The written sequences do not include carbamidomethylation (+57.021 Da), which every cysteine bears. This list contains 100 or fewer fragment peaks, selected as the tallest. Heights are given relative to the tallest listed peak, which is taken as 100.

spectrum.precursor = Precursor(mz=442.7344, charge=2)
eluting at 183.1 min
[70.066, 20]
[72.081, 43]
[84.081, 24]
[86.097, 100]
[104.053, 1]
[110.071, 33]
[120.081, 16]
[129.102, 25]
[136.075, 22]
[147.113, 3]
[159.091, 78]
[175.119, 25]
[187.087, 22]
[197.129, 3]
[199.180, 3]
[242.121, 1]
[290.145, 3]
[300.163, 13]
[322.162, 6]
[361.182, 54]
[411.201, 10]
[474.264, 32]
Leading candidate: (-17.03)-QLWLADR (confidence 0.95)
Molecular formula: C41H61N11O11
Precursor mass error: -1.1 ppm
Bonds covered: 4 of 6
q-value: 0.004
Source protein: Iron-sulfur cluster assembly protein CyaY (cyaY, Q88CF6)
Measured neutral mass: 883.454 Da
Order not shown by the fragments: Q1-W3
What each peak is:
175.119  y1 +R
290.145  y2 +D
361.182  y3 +A
474.264  y4 +L
411.201  b3 +(-17.03)-QLW
322.162  y5-NH3++
197.129  a2
86.097  Imm-L/I
159.091  Imm-W

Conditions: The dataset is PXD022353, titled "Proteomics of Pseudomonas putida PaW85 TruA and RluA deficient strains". The sample was prepared from Pseudomonas putida KT2440. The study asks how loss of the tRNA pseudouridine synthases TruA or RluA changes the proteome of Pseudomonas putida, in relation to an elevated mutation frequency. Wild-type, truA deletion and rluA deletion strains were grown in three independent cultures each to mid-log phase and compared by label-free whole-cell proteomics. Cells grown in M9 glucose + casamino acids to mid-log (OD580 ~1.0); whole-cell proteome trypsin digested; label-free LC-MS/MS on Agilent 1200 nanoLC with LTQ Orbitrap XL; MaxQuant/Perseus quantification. Sample conditions: strain: PaW85 (KT2440 isogenic); material: whole cells; genotype: truA deletion; medium: M9 glucose + casamino acids; time: mid-log phase. The peptides result from digestion with trypsin. Acquisition instrument: LTQ Orbitrap XL.